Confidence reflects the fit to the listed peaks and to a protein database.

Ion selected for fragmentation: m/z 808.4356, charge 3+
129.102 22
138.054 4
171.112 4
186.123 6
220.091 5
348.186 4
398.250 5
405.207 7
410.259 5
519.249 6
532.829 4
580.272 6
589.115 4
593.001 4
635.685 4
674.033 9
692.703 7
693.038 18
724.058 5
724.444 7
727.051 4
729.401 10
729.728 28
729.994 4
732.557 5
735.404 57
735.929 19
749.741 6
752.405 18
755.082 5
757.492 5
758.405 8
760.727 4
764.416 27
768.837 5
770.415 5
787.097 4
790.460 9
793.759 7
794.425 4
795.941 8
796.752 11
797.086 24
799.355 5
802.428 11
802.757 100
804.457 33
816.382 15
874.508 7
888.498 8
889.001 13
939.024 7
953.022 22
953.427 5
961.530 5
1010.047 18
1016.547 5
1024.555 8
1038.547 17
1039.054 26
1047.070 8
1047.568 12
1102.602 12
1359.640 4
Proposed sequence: IQRTPKIQVYSRHPAENGKSN, probability 99%
PTMs: none; Chemical formula: C104H171N35O32; Theoretical neutral mass: 2422.2829 Da; Explained intensity: 48%; Bonds covered: 10 of 20; Protein match: Beta-2-microglobulin (B2M, P61769); Location: 21-41; Species: Homo sapiens; Observed mass: 2422.285 Da; Order not shown by the fragments: I1-R3, T4-K6, I7-V9, Y10-R12, P14-A15, S20-N21
Fragment annotation: 220.091: y2 | 348.186: y3 | 405.207: y4 | 519.249: y5 | 816.382: y8 | 1359.640: y12 | 398.250: b3 | 724.444: b6 | 532.829: b9++ | 735.929: b12++ | 804.457: b13++ | 888.498: b15++ | 953.022: b16++ | 1010.047: b17++ | 1038.547: b18++ | 1102.602: b19++ | 799.355: y8-NH3 | 410.259: b7-H2O++ | 795.941: b13-NH3++ | 802.428: prec-H2O+++ | 802.757: prec-NH3+++ | 186.123: GK internal | 889.001: b15++ 13C | 1039.054: b18++ 13C

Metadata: Taxonomy: Homo sapiens. The peptides were not produced by a protease digestion step. The spectra come from LTQ Orbitrap, and fragmentation was by HCD.